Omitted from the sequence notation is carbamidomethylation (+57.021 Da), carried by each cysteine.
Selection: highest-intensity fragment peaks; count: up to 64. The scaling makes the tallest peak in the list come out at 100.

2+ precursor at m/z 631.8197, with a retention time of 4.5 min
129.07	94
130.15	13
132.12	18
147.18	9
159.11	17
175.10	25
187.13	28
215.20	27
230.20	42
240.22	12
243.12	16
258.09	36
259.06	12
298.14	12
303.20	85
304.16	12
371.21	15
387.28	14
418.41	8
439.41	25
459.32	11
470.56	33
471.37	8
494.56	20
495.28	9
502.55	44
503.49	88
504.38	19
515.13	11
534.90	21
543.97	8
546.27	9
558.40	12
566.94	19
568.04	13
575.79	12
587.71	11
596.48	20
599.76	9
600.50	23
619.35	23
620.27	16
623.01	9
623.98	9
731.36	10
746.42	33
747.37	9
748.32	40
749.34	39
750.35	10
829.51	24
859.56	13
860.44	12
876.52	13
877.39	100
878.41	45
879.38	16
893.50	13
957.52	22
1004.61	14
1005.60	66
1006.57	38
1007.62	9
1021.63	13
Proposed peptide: AWKEECGVRK
Probability correct: 0.99
PTMs: only the fixed ones; Monoisotopic mass: 1261.6237 Da; Matched intensity: 51%; Cleavages seen: 8 of 9; Protein match: 3'(2'),5'-bisphosphate nucleotidase CysQ (cysQ, Q8XCG6); Residues: 131-140; Protein's organism: Escherichia coli; Neutral mass: 1261.625 Da; Residues the ladder does not order: G7-V8
Peak identities: y1-H2O at 129.07, y1 at 147.18, immonium W at 159.11, a2 at 230.20, b2 at 258.09, y2 at 303.20, y7^2 at 439.41, y4 at 459.32, y8^2 at 503.49, b4 at 515.13, y9^2 at 596.48, y5 at 619.35, precursor-H2O^2 at 623.01, y6-NH3 at 731.36, y6 at 748.32, y7 at 877.39, y7 M+1 at 878.41, y8 at 1005.60, y8 M+1 at 1006.57

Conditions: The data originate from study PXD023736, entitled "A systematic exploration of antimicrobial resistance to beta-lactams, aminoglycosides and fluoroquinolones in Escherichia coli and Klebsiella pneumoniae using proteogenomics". The analysed material came from Escherichia coli. Clinical Escherichia coli and Klebsiella pneumoniae isolates were profiled by whole genome sequencing, broth microdilution susceptibility testing and shotgun proteomics to see which antimicrobial resistance proteins can be detected by LC-MS/MS and explain resistance to beta-lactams, aminoglycosides and fluoroquinolones. Protein abundances, including porins, were compared between resistant and susceptible isolates. Sample conditions: material: cell pellet; medium: Mueller-Hinton II broth; time: overnight culture. Peptides were produced with trypsin as the protease. Acquisition: HCD on Orbitrap Fusion Lumos. MS2 resolution: low (0.5 m/z tolerance).